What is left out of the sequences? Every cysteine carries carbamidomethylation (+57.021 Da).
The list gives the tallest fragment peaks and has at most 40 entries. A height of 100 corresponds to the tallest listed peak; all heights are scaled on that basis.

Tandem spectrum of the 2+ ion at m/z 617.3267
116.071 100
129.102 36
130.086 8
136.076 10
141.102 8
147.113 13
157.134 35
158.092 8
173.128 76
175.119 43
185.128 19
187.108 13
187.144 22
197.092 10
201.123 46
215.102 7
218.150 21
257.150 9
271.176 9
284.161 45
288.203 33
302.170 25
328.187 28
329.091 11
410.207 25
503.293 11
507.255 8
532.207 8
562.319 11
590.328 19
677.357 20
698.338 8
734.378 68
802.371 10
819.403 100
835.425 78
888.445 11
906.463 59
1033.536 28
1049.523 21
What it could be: {"ALE[Methyl]ATGSSSGAIR": "90%"}
Monoisotopic mass: 1232.6361 Da | Precursor mass error: +2.2 ppm | Intensity explained: 45% | Bonds covered: 9 of 12 | Residues whose order the peaks leave open: A1-L2, S9-A11
Peak identities: a2 (157.13), y1-NH3 (158.09), y1 (175.12), b2 (185.13), int. E[Methyl]A-CO (187.11), int. E[Methyl]A-H2O (197.09), int. E[Methyl]A (215.10), int. LE[Methyl] (257.15), y2-NH3 (271.18), y2 (288.20), b3 (328.19), y5 (503.29), y6 (590.33), y7 (677.36), y8 (734.38), y9 (835.43), y10-H2O (888.45), y10 (906.46), y11 (1049.52)

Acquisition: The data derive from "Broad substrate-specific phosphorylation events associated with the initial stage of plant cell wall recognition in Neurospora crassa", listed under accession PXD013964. The sample material stems from Neurospora crassa. Recorded for this sample: strain: FGSC 2489; genotype: wild type; medium: Vogel's salts, pre-grown on 2% sucrose; treatment: glucomannodextrins; dose: 2 mM; time: 2 minute. Proteins were digested with trypsin. The experiment used Q Exactive as its mass spectrometer.